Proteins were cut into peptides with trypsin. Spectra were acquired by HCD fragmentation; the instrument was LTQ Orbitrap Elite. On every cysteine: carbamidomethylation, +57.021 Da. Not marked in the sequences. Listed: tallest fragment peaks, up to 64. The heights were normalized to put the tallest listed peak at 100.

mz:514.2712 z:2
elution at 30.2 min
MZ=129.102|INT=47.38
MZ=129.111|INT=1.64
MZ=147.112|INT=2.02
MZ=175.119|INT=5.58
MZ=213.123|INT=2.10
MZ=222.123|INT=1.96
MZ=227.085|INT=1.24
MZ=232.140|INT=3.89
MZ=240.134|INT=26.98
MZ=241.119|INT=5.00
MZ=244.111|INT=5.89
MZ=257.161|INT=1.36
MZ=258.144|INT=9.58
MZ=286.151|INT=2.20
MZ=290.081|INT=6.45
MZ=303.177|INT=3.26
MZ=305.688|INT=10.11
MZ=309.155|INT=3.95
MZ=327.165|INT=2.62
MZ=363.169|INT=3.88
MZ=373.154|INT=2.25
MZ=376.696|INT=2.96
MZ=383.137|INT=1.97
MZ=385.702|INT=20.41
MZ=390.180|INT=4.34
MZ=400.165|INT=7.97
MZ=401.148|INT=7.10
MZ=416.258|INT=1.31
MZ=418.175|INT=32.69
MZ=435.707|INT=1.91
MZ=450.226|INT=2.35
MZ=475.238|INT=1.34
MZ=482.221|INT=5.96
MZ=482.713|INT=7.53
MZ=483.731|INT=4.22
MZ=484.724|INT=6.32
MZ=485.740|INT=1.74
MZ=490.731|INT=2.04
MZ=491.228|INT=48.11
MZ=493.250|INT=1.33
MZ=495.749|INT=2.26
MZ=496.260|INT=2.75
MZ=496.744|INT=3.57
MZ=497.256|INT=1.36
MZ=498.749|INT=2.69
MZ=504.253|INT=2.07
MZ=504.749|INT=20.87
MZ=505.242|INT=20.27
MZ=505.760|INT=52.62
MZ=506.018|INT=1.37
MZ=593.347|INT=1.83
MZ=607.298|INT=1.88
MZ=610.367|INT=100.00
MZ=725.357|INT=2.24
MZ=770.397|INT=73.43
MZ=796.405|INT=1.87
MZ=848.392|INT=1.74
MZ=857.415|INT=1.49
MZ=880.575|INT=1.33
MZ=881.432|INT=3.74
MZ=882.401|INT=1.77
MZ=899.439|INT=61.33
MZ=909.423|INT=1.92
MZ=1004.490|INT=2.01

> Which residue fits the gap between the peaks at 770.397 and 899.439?
The residue matching the gap of 129.042 is glutamate (E), residue mass 129.043.

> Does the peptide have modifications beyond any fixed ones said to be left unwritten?
No modifications to list.

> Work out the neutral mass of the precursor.
M = (m/z − 1.00728) × 2 = 1026.528 Da.

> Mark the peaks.
y1 +R = 175.119, y2 +G = 232.140, y3 +A = 303.177, y4 +L = 416.258, y5(2+) +P = 257.161, y6 +P = 610.367, y6(2+) = 305.688, y7 +C = 770.397, y7(2+) = 385.702, y8 +E = 899.439, y8(2+) = 450.226, b2 +KE = 258.144, b3 +C = 418.175, b6 +PPL = 725.357, b7 +A = 796.405, y3-NH3 = 286.151, y6-NH3 = 593.347, y8-H2O = 881.432, y8-NH3 = 882.401, b2-H2O = 240.134, b2-NH3 = 241.119, b3-H2O = 400.165, b3-NH3 = 401.148, a3 = 390.180, p-NH3(2+) = 505.760, int(EC) = 290.081

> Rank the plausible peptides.
KECPPLAGR - very high, 99%

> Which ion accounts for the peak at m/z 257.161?
Assignment for m/z 257.161: y5(2+), i.e. the last 5 residues (PLAGR), charge 2+.